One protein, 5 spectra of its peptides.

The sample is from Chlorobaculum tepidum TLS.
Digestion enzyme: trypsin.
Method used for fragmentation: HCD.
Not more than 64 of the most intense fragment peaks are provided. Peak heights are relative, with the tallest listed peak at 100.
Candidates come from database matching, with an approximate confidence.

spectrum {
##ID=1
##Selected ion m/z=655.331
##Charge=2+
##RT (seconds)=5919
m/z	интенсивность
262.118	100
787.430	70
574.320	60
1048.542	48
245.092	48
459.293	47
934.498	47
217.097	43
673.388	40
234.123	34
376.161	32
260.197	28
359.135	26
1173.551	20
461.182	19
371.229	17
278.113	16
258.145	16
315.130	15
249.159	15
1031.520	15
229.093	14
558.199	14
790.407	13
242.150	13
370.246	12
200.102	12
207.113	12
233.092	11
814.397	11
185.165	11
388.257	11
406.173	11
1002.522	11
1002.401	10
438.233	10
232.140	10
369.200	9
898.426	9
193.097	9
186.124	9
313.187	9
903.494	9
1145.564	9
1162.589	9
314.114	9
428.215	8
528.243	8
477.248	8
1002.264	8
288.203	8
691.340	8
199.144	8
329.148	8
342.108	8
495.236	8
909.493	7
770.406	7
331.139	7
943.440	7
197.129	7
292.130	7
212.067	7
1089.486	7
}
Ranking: {"FNNFNVDAQLK": 0.99}
Peak identities:
200.10: int AQ
229.09: int NN
234.12: a2
242.15: int QL
245.09: b2-NH3
260.20: y2
262.12: b2
313.19: int AQL
315.13: int DAQ
329.15: int NVD
359.14: b3-NH3
370.25: y3-H2O
371.23: y3-NH3
376.16: b3
388.26: y3
428.22: int DAQL
459.29: y4
574.32: y5
673.39: y6
770.41: y7-NH3
787.43: y7
934.50: y8
1031.52: y9-NH3
1048.54: y9
1145.56: y10-NH3
1162.59: y10

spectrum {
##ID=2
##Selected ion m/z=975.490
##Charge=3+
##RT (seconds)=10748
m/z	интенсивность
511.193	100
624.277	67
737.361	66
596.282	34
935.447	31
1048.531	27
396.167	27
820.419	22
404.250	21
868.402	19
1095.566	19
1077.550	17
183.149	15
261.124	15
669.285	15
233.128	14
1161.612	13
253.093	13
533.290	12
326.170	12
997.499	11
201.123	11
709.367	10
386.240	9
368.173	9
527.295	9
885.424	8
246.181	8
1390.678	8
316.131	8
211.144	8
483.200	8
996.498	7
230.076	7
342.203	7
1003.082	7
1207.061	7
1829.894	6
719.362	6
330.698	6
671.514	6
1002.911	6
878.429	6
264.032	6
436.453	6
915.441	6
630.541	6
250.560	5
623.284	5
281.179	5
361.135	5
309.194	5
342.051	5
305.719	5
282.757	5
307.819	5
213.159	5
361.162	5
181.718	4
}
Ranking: {"(-17.03)-QFHDILMKVPLDNNDLIDTWEGTVK": 0.99}
Peak identities:
183.15: int PL-CO
201.12: int TV
211.14: int PL
230.08: int DN
246.18: y2
253.09: int HD
316.13: int WE
326.17: int PLD
342.20: int DIL
368.17: a3
386.24: y4-H2O
396.17: b3
404.25: y4
483.20: a4
511.19: b4
533.29: y5
596.28: a5
624.28: b5
669.29: int PLDNND
709.37: a6
737.36: b6
820.42: y7
868.40: b7
915.44: y16^2
935.45: y8
996.50: b8
1048.53: y9
1077.55: b9-H2O
1095.57: b9
1161.61: y10
1390.68: y12
1829.89: y16

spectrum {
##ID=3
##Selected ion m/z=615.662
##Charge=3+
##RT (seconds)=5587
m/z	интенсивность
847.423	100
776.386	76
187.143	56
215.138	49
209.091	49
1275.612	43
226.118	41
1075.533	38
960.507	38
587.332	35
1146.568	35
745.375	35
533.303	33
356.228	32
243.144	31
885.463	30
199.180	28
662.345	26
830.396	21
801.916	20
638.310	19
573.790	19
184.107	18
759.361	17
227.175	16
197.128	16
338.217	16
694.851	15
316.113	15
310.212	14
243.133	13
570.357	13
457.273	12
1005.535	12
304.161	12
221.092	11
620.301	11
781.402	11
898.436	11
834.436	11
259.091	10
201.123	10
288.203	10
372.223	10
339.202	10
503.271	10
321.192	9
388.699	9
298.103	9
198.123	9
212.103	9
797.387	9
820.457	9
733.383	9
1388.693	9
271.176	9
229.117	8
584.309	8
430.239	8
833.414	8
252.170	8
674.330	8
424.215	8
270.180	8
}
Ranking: {"NKLTIEADIANETKER": 0.99}
Peak identities:
187.14: int LT-CO
197.13: int LT-H2O
201.12: int DI-CO
215.14: int LT
226.12: b2-NH3
229.12: int DI
243.13: int IE
243.14: b2
298.10: int EAD-H2O
304.16: y2
316.11: int EAD
338.22: b3-H2O
339.20: b3-NH3
356.23: b3
388.70: y6^2
424.22: y7^2
457.27: b4
533.30: y4
570.36: b5
573.79: y10^2
638.31: y11^2
662.35: y5
694.85: y12^2
745.38: y13^2
759.36: y6-NH3
776.39: y6
801.92: y14^2
830.40: y7-NH3
847.42: y7
885.46: b8
960.51: y8
1075.53: y9
1146.57: y10
1275.61: y11
1388.69: y12

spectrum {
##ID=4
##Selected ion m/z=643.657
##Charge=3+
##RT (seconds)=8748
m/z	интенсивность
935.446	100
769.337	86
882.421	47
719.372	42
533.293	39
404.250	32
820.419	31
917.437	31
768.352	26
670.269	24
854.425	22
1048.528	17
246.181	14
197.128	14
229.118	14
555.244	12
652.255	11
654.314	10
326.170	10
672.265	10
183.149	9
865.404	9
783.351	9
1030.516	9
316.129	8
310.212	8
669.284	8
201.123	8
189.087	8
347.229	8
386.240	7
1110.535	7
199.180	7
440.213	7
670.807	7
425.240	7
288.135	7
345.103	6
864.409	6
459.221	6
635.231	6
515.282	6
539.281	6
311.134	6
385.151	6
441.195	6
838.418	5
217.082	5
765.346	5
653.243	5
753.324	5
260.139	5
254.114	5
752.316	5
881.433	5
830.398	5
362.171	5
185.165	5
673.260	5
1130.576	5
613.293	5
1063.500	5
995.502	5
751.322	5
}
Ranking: {"VPLDNNDLIDTWEGTVK": 0.99}
Peak identities:
189.09: int DT-CO
197.13: b2
201.12: int TV
217.08: int DT
229.12: int LD
246.18: y2
260.14: int TW-CO
288.14: int TW
310.21: b3
316.13: int WE
326.17: int PLD
347.23: y3
386.24: y4-H2O
404.25: y4
425.24: b4
440.21: int PLDN
459.22: y8-H2O^2
515.28: y5-H2O
533.29: y5
539.28: b5
669.28: int PLDNND
719.37: y6
751.32: b7-NH3
768.35: b7
820.42: y7
864.41: b8-NH3
881.43: b8
917.44: y8-H2O
935.45: y8
1030.52: y9-H2O
1048.53: y9

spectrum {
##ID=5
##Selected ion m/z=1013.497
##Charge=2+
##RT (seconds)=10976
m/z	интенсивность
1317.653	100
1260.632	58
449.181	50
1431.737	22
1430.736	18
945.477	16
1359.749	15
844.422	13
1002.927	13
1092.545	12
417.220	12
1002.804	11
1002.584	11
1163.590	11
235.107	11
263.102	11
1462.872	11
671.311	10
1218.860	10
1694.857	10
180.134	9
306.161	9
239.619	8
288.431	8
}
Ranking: {"DFWFIGPAFTALNEGGQR": 0.99}
Peak identities:
235.11: a2
263.10: b2
417.22: y4
449.18: b3
844.42: y8
945.48: y9
1092.55: y10
1260.63: y12
1317.65: y13
1430.74: y14
1431.74: y14 iso1

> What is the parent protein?
Bacteriochlorophyll a protein (fmoA, Q46393).

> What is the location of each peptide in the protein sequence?
NKLTIEADIANETKER (80-95), QFHDILMKVPLDNNDLIDTWEGTVK (144-168), VPLDNNDLIDTWEGTVK (152-168), DFWFIGPAFTALNEGGQR (182-199), FNNFNVDAQLK (304-314).

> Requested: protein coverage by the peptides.
70 of 366 residues; coverage 19%.